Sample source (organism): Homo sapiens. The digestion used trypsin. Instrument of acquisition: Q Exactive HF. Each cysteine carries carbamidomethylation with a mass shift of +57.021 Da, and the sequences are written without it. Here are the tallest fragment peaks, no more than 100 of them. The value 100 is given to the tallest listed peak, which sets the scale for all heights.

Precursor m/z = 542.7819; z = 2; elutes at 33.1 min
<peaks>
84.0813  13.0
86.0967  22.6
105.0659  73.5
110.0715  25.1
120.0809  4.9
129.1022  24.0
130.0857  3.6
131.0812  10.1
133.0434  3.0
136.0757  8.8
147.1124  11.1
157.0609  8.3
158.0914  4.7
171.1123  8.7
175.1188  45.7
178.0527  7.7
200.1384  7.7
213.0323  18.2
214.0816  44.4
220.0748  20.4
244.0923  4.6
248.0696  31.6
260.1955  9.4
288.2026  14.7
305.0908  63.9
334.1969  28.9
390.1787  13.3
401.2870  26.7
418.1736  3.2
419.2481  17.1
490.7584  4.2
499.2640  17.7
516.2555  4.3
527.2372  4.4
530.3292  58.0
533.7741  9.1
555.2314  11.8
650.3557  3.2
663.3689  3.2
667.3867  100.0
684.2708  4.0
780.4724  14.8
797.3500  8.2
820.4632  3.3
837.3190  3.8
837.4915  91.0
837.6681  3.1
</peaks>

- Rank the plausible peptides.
  SCGLHQ[Deamidated]LLR (very strong, 99%)

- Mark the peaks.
  175.1188 is y1, 288.2026 is y2, 401.2870 is y3, 530.3292 is y4, 667.3867 is y5, 334.1969 is y5(2+), 780.4724 is y6, 837.4915 is y7, 419.2481 is y7(2+), 499.2640 is y8(2+), 248.0696 is b2, 305.0908 is b3, 418.1736 is b4, 555.2314 is b5, 684.2708 is b6, 797.3500 is b7, 158.0914 is y1-17, 650.3557 is y5-17, 820.4632 is y7-17, 390.1787 is b7-18(2+), 220.0748 is a2, 527.2372 is a5, 533.7741 is precursor-18(2+), 171.1123 is internal-GL, 86.0967 is imm. L/I, 110.0715 is imm. H, 133.0434 is imm. C(cam)

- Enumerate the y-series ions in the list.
  y1, y2, y3, y4, y5, y6, y7 and y8.

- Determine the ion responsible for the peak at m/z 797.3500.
  Peak m/z 797.3500 -> b7: the first 7 residues (SCGLHQL), charge 1+.

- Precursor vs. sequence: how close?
  The theoretical value, m/z 542.7820, yields a relative error of -0.2 ppm.

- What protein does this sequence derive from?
  Complement C4-A (C4A, P0C0L4), residues 96 to 104; the same sequence is also encoded elsewhere (other genes: 1).